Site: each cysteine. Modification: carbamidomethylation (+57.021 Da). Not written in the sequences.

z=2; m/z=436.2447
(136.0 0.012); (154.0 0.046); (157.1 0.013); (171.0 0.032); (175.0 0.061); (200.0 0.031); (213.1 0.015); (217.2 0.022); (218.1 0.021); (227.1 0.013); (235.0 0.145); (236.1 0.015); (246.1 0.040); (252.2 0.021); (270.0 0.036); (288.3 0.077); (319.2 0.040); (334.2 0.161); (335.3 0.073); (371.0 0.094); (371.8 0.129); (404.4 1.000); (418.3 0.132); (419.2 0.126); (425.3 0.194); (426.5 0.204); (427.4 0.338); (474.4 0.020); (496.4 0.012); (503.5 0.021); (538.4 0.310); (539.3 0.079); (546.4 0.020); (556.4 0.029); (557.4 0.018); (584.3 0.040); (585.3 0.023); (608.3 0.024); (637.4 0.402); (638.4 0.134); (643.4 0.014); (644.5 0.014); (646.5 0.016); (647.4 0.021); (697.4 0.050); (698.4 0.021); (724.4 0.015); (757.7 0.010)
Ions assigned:
  175.0 y1+ +R
  288.3 y2+ +L
  425.3 y3+ +H
  538.4 y4+ +L
  637.4 y5+ +V
  235.0 b2+ +SM(+15.99)
  334.2 b3+ +V
  584.3 b5+ +LH
  697.4 b6+ +L
  217.2 b2-H2O+
  556.4 a5+
  427.4 prec-H2O++
  539.3 y4+ isotope
  638.4 y5+ isotope
  698.4 b6+ isotope
Call: SM(+15.99)VLHLR - high, 98%
Modified residues: oxidation on M2; Elemental formula: C37H66N12O10S; Calculated monoisotopic mass: 870.4746 Da; Precursor mass error: +0.3 ppm; Matched intensity: 47%; Backbone bonds with an ion: 5 of 6; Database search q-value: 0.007; Protein match: Protein Daple (CCDC88C, Q9P219); Position in protein: 191-197; Taxon: Homo sapiens; Order not fixed by the main ion series: S1-M2

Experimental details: Derived from Homo sapiens. Enzyme: trypsin. Fragment masses are of low resolution, good to about 0.5 m/z.